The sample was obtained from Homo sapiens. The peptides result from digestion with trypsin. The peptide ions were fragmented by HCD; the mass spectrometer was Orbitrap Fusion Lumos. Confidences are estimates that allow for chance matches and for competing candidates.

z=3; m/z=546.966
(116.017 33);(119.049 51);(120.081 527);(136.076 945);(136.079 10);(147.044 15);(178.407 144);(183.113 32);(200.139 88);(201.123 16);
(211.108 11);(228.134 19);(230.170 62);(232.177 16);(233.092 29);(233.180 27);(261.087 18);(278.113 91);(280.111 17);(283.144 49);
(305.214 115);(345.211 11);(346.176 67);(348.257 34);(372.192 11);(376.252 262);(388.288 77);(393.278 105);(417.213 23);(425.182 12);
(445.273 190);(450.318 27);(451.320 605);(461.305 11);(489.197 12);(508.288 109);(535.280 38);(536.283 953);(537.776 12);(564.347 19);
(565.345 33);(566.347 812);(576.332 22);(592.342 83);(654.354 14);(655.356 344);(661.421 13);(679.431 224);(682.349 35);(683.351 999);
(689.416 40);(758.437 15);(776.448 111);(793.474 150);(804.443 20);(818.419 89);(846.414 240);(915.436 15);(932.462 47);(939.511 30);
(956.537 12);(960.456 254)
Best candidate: [TMTpro]-AC[Carbamidomethyl]FYNLDK[TMTpro] (99%)
Mods: a TMTpro tag on the N-terminus, carbamidomethylation on C2 and a TMTpro tag on K8; Theoretical neutral mass: 1637.8733 Da; Share of listed intensity explained: 83%; Bonds covered: 7 of 7; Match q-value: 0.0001; Protein: Splicing factor 45 (RBM17, Q96I25); Residues: 384-391; Protein's organism: Homo sapiens; Measured neutral mass: 1637.876 Da
Assignments:
| m/z | ion |
|---|---|
| 120.081 | immonium F |
| 136.076 | immonium Y |
| 200.139 | int(NL-CO) |
| 228.134 | int(NL) |
| 278.113 | int(YN) |
| 305.214 | cleaved tag |
| 348.257 | a1 |
| 376.252 | b1 |
| 425.182 | int(FYN) |
| 451.320 | y1 |
| 508.288 | a2 |
| 536.283 | b2 |
| 566.347 | y2 |
| 655.356 | a3 |
| 661.421 | y3-H2O |
| 679.431 | y3 |
| 683.351 | b3 |
| 776.448 | y4-NH3 |
| 793.474 | y4 |
| 818.419 | a4 |
| 846.414 | b4 |
| 932.462 | a5 |
| 939.511 | y5-NH3 |
| 956.537 | y5 |
| 960.456 | b5 |